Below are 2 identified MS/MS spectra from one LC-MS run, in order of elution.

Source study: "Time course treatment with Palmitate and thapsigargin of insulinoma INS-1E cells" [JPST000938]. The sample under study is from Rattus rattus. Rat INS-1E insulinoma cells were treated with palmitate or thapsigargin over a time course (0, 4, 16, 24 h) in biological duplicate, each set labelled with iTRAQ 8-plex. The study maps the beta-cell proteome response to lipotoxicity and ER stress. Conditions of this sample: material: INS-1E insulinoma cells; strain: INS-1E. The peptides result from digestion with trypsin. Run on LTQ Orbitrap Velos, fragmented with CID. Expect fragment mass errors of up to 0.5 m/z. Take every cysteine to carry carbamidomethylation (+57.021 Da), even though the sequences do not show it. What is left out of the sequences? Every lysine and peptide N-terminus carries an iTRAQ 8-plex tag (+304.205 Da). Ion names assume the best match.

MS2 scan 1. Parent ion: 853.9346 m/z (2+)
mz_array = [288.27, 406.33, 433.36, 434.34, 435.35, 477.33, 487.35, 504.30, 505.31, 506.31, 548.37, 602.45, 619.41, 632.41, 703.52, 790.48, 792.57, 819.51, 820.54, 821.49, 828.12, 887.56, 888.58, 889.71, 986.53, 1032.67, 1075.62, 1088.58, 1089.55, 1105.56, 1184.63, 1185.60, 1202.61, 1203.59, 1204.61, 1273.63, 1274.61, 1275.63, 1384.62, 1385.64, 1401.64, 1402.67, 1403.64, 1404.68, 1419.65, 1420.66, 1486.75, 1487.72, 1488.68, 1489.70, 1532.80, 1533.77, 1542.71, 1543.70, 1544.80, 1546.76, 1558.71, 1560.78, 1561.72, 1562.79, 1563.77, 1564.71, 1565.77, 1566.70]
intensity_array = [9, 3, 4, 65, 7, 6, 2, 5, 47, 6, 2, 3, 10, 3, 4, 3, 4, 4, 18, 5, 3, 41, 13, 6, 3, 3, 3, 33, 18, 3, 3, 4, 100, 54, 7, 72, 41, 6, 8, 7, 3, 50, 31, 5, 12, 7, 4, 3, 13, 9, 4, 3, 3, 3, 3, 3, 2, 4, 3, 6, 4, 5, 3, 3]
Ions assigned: 288.27 -> y2, 504.30 -> y4, 632.41 -> y5, 703.52 -> y6, 790.48 -> y7, 887.56 -> y8, 1105.56 -> y9, 1202.61 -> y10, 1273.63 -> y11, 434.34 -> b1, 505.31 -> b2, 602.45 -> b3, 820.54 -> b4, 1075.62 -> b7, 1419.65 -> b10, 1532.80 -> b11, 1088.58 -> y9-NH3, 1184.63 -> y10-H2O, 986.53 -> b6-H2O, 1401.64 -> b10-H2O, 1402.67 -> b10-NH3, 406.33 -> a1, 477.33 -> a2, 792.57 -> a4, 435.35 -> b1 13C, 506.31 -> b2 13C, 821.49 -> b4 13C, 888.58 -> y8 13C, 1089.55 -> y9-NH3 13C, 1274.61 -> y11 13C, 1403.64 -> b10-NH3 13C, 1420.66 -> b10 13C, 1533.77 -> b11 13C
Match: EAPW[Dioxidation]PSAQSEIR 0.90
Modifications: dioxidation on W4 | Matched intensity: 76% | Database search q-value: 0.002

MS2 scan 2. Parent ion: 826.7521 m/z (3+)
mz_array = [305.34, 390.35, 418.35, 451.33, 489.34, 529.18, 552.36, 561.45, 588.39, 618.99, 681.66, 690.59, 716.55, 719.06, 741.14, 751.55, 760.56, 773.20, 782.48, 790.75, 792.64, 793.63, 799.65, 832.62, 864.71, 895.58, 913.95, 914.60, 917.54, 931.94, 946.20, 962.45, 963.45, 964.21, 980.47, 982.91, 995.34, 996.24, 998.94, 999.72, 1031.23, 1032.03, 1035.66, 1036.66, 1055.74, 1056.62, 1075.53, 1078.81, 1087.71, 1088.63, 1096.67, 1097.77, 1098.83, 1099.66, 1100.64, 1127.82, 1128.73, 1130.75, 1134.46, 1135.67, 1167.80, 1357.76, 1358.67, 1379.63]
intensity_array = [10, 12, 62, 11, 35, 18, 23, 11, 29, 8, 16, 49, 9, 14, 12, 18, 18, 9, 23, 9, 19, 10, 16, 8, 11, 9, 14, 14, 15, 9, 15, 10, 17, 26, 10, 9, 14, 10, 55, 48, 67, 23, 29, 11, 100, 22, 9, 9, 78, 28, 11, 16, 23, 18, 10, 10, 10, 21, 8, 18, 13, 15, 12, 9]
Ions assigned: 451.33 -> y1, 552.36 -> y2, 782.48 -> y4, 895.58 -> y5, 1099.66 -> y7, 618.99 -> y8^2+, 741.14 -> y10^2+, 864.71 -> y12^2+, 946.20 -> y13^2+, 1031.23 -> y15^2+, 418.35 -> b1, 489.34 -> b2, 588.39 -> b3, 751.55 -> b4, 1379.63 -> b9, 690.59 -> b9^2+, 719.06 -> b10^2+, 792.64 -> b11^2+, 964.21 -> b14^2+, 390.35 -> a1, 1100.64 -> y7 13C
Match: IAVYSCPFDGM[Oxidation]ITETK, carrying a sodium ion in place of a proton (+21.982 Da) at an undetermined site 0.90